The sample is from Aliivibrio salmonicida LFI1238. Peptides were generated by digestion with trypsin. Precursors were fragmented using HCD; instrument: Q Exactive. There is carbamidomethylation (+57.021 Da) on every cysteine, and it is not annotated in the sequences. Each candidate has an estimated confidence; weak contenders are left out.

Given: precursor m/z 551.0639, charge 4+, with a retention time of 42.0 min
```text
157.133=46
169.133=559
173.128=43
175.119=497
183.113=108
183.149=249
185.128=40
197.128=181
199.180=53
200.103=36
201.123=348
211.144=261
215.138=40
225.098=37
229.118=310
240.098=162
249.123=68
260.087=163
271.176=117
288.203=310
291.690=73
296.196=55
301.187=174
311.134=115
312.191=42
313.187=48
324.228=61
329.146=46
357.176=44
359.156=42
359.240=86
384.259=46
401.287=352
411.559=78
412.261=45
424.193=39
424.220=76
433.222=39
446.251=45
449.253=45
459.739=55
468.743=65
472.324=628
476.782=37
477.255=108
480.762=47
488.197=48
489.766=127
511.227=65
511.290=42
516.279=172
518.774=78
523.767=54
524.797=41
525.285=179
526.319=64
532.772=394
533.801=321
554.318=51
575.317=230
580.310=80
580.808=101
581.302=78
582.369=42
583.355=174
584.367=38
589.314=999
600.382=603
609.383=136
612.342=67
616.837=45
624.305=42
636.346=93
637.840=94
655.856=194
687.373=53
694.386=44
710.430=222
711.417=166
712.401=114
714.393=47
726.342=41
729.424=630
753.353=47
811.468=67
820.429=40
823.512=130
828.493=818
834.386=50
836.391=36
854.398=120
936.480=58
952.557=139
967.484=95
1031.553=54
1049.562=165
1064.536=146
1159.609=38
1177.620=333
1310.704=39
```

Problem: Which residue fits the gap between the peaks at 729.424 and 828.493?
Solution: Gap: 99.069 | Match: valine (V) | Residue mass: 99.068

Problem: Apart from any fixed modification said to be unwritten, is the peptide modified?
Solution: No reportable modification.

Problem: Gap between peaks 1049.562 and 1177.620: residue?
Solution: Subtraction gives 128.058, which matches the residue mass of glutamine (Q) (128.059).

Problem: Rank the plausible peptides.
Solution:
1. LPLTELSHSAQPVVEQALIR	secure

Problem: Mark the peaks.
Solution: 157.133 int(AL-CO), 169.133 int(PV-CO), 173.128 int(LS-CO), 175.119 y1, 183.113 int(LS-H2O), 183.149 a2, 185.128 int(AL), 197.128 int(PV), 200.103 int(AQ), 201.123 int(LS), 211.144 b2, 215.138 int(LT), 225.098 int(SH), 229.118 int(VE), 271.176 y2-NH3, 288.203 y2, 296.196 int(PVV), 311.134 int(EQA-H2O), 312.191 int(PLT), 313.187 int(QAL), 324.228 b3, 329.146 int(EQA), 357.176 int(VEQ), 384.259 y3-NH3, 401.287 y3, 424.193 int(HSAQ), 446.251 b8 2+, 472.324 y4, 480.762 b9-H2O 2+, 489.766 b9 2+, 516.279 b10-H2O 2+, 525.285 b10 2+, 526.319 a5, 554.318 b5, 580.310 b11-H2O 2+, 580.808 b11-H2O 2+ isotope, 583.355 y5-NH3, 589.314 b11 2+, 600.382 y5, 637.840 b12 2+, 687.373 b13 2+, 711.417 y6-H2O, 712.401 y6-NH3, 729.424 y6, 811.468 y7-NH3, 828.493 y7, 1031.553 b10-H2O, 1049.562 b10, 1159.609 b11-H2O, 1177.620 b11

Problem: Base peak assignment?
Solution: Peak m/z 589.314 -> b11 2+: the first 11 residues (LPLTELSHSAQ), charge 2+.

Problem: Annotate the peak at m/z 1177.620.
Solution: Assignment for m/z 1177.620: b11, i.e. the first 11 residues (LPLTELSHSAQ), charge 1+.

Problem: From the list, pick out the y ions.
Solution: y1, y2, y3, y4, y5, y6 and y7.